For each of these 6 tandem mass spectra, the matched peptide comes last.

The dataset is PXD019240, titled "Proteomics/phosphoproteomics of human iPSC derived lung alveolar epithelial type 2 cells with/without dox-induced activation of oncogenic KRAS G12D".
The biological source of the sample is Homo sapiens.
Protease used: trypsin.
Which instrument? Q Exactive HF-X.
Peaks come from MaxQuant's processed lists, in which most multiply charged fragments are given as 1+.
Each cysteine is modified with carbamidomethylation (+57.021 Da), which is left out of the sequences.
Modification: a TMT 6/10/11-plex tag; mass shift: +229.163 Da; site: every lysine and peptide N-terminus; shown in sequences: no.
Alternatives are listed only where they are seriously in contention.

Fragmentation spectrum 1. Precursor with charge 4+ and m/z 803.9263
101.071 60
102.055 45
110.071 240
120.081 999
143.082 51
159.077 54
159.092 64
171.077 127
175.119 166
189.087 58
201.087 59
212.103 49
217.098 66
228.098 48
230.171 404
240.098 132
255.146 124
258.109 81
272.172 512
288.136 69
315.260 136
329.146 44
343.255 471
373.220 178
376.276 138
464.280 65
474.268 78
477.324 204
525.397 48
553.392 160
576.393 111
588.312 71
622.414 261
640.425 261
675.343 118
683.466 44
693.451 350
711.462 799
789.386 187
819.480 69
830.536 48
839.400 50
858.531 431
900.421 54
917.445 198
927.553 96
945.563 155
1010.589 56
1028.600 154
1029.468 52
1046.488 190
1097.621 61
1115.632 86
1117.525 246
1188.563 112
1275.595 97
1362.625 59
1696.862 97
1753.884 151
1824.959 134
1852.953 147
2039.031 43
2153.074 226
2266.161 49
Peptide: TSYEEFTHKDGVWNLQNEVTK 99%
Molecular formula: C136[13C]12H225N32[15N]3O44 | Calculated monoisotopic mass: 3211.6758 Da | Explained intensity: 32% | Taxon: Homo sapiens | Measured neutral mass: 3211.676 Da
Fragment ions: immonium F (120.081), tag ion (230.171), immonium H (110.071), b14 (2153.074), y2 (477.324), b11 (1753.884), b12 (1852.953), y1 (376.276), a12 (1824.959), y3 (576.393), b10 (1696.862), y6 2+ (474.268), y5 (819.480), immonium W (159.092), immonium Q (101.071), b5 (839.400), b15 (2266.161), immonium E (102.055), b13 (2039.031)

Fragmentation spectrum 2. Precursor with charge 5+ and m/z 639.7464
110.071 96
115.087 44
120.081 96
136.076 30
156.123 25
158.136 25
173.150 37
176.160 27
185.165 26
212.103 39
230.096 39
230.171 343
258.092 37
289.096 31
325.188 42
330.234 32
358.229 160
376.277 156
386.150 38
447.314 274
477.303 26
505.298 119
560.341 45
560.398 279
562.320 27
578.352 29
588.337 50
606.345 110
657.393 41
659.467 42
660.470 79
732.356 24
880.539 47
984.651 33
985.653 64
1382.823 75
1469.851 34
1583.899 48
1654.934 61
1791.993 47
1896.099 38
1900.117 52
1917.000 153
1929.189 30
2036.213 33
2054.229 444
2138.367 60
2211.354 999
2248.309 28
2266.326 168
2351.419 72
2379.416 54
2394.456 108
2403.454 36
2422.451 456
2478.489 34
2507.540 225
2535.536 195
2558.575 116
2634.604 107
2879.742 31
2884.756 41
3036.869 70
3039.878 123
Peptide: QFTPCQLLADHANSPNKKFYQ 90%
Molecular formula: C136[13C]12H227N34[15N]3O39S | Calculated monoisotopic mass: 3193.6951 Da | Explained intensity: 21% | Taxon: Homo sapiens | Measured neutral mass: 3193.696 Da
Fragment ions: tag ion (230.171), b1 (358.229), b2 (505.298), b3 (606.345), immonium H (110.071), immonium F (120.081), y7 (1382.823), y10 (1654.934), b3-H2O (588.337), y9 (1583.899), y11 (1791.993), y8 (1469.851), a1 (330.234), immonium Y (136.076), a3 (578.352), a2 (477.303)

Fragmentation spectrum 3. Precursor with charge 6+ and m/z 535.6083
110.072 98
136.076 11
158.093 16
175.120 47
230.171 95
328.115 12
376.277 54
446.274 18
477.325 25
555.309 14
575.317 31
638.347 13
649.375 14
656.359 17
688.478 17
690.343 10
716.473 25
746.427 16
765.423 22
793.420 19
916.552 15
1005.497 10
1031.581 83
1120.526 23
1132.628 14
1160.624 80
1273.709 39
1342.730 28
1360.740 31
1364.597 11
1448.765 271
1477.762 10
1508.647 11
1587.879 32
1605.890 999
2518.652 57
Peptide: THSTHPDDEDSGPYKHISPGDTK 99%
Molecular formula: C130[13C]12H217N34[15N]3O47 | Calculated monoisotopic mass: 3207.6041 Da | Explained intensity: 20% | Taxon: Homo sapiens | Measured neutral mass: 3207.606 Da
Fragment ions: immonium H (110.072), tag ion (230.171), y1 (376.277), y2 (477.325), b8 (1120.526), a5 (765.423), b5 (793.420), b4 (656.359), y5 (746.427), y4 (649.375), b3 (555.309), b4-H2O (638.347), immonium Y (136.076), b10 (1364.597), b12 (1508.647), b7 (1005.497)

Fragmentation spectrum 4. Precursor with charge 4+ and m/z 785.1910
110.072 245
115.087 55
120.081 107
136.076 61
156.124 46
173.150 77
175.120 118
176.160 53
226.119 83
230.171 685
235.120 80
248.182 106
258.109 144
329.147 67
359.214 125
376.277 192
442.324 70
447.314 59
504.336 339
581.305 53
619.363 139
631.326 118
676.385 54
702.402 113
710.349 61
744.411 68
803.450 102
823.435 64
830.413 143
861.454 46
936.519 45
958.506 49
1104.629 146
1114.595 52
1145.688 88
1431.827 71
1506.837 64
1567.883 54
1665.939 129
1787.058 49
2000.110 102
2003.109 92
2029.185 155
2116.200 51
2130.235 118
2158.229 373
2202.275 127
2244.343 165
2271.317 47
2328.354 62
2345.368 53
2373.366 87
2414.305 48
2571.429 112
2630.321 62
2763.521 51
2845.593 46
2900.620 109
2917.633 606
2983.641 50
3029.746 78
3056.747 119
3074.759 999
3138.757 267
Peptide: ELNEDKLEKLEELTM(+15.99)DGAK 99%
Molecular formula: C125[13C]16H237N27[15N]4O45S | Calculated monoisotopic mass: 3136.7349 Da | Explained intensity: 33% | Taxon: Homo sapiens | Measured neutral mass: 3136.735 Da
Fragment ions: tag ion (230.171), b12 (2158.229), y3 (504.336), y1 (376.277), y14-CH4SO (2244.343), b11 (2029.185), b5 (830.413), y4 (619.363), b1 (359.214), a12 (2130.235), y5-CH4SO (702.402), y6-CH4SO (803.450), y2 (447.314), b9 (1787.058), b13 (2271.317)

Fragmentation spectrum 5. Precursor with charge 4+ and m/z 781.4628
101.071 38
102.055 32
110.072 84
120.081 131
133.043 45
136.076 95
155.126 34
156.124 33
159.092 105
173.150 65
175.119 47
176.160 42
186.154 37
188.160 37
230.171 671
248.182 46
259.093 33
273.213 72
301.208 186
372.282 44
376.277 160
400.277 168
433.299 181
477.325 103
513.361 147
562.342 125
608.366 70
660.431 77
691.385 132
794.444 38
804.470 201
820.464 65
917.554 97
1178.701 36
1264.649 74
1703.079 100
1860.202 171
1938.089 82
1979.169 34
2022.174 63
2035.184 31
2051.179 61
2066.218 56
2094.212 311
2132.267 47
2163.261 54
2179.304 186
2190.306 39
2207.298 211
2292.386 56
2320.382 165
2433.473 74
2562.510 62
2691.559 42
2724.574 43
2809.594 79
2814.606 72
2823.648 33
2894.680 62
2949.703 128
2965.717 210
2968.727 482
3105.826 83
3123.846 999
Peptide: AVLFCLSEDKKNIILEEGK 99%
Molecular formula: C130[13C]16H244N28[15N]4O39S | Calculated monoisotopic mass: 3121.8232 Da | Explained intensity: 35% | Taxon: Homo sapiens | Measured neutral mass: 3121.822 Da
Fragment ions: tag ion (230.171), y5 (804.470), b1 (301.208), y2 (433.299), b2 (400.277), y1 (376.277), b3 (513.361), y4 (691.385), immonium F (120.081), y3 (562.342), y6 (917.554), b4 (660.431), b9 (1264.649), a1 (273.213), b5 (820.464), immonium C(cam) (133.043), a2 (372.282), y13 (2190.306), b11 (1979.169), immonium E (102.055)

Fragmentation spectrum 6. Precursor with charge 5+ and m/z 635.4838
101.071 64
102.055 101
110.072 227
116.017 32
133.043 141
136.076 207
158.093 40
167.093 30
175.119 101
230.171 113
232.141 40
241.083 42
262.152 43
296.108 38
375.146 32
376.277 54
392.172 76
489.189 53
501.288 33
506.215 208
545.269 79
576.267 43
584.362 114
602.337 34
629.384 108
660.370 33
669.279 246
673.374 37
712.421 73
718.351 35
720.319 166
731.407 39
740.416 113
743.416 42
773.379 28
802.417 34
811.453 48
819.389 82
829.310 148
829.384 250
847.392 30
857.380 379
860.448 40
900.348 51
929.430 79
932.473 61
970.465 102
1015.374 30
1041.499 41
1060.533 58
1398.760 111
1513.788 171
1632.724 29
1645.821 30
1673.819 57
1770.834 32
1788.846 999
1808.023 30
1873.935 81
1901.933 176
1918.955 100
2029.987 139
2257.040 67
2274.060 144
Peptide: CGESGHLAKDCDLQEDACYNCGR 99%
Molecular formula: C121[13C]8H203N37[15N]2O46S4 | Calculated monoisotopic mass: 3172.3836 Da | Explained intensity: 75% | Taxon: Homo sapiens | Measured neutral mass: 3172.383 Da
Fragment ions: b12 (1788.846), b6 (857.380), a6 (829.384), y5 (669.279), immonium H (110.072), y4 (506.215), immonium Y (136.076), b13 (1901.933), b10 (1513.788), b5 (720.319), y6 (829.310), b16 (2274.060), immonium C(cam) (133.043), b14 (2029.987), tag ion (230.171), b9 (1398.760), b7 (970.465), y1 (175.119), immonium E (102.055), a13 (1873.935), y3 (392.172), b16-NH3 (2257.040), immonium Q (101.071), b11 (1673.819), y4-NH3 (489.189), y7 (900.348), b3 (576.267), b8 (1041.499), y2 (232.141), y1-NH3 (158.093), b12-H2O (1770.834), y3-NH3 (375.146), y8 (1015.374), a11 (1645.821)